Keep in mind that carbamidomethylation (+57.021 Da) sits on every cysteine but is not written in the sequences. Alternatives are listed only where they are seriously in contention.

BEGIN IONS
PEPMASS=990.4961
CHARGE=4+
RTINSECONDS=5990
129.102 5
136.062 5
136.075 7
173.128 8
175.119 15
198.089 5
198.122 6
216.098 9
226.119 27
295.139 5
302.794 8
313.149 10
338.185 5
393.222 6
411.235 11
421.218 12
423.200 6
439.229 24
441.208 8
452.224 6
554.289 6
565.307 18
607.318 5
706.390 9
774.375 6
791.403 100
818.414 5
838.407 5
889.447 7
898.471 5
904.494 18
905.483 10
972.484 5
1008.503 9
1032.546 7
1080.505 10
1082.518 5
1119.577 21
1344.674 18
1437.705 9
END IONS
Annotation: 175.119 [y1+] | 338.185 [y2+] | 452.224 [y3+] | 565.307 [y4+] | 791.403 [y6+] | 904.494 [y7+] | 1032.546 [y8+] | 1119.577 [y9+] | 439.229 [b4+] | 607.318 [b6+] | 706.390 [b7+] | 1008.503 [b10+] | 774.375 [y6-NH3+] | 421.218 [b4-H2O+] | 889.447 [b9-H2O+] | 173.128 [a2+] | 411.235 [a4+] | 198.089 [int(TN-H2O)] | 198.122 [int(QP-CO)] | 216.098 [int(TN)] | 226.119 [int(QP)] | 295.139 [int(PTN-H2O)] | 313.149 [int(PTN)] | 441.208 [int(QPQS)] | 554.289 [int(PQSQL)] | 136.075 [imm(Y)]
Possible identities:
#1 TVTHPAVNSTPTNSQPVRPSWDNQPQSQLPELNYR 90%
Modifications: none; Chemical formula: C171H264N52O57; Precursor mass error: +4.9 ppm; Share of listed intensity explained: 78%; Bonds covered: 12 of 34; Protein match: Chromosomal replication initiator protein DnaA (dnaA, B4F0U5); Position in protein: 94-128; Precursor neutral mass: 3957.955 Da; Order taken from the database: T1-H4, P5-A6, N8-T10, P11-Q26, P30-E31

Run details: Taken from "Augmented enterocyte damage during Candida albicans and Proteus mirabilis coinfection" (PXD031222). Species in the dataset: Candida albicans and Proteus mirabilis HI4320. Conditions of this sample: strain: HI4320; medium: KBM cell culture medium; treatment: none (unconditioned medium); time: 5 h. Enzyme used for proteolysis: trypsin. Spectra from Q Exactive HF.